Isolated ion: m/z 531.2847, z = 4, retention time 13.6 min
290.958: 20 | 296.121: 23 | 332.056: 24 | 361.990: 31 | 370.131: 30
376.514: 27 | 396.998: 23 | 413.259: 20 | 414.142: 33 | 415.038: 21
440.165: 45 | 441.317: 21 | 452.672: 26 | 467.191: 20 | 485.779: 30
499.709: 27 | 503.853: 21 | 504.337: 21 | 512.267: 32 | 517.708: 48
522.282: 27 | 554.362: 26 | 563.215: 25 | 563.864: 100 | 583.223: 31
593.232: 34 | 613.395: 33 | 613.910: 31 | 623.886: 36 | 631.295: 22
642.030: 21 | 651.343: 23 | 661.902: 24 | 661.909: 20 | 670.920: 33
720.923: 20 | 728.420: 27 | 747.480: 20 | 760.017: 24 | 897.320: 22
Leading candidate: HNEETGDNVGPLIIKKKET - about even
Precursor neutral mass: 2121.110 Da
Peak annotations: 440.165 (b8-H2O++), 563.864 (y10++), 593.232 (b5-H2O), 613.395 (y11++), 661.909 (y12-NH3++), 897.320 (b8)

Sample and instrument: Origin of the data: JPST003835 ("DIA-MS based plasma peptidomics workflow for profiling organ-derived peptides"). Species of origin: Mus musculus. The experiment did not involve protease digestion of the sample. Acquired on timsTOF HT.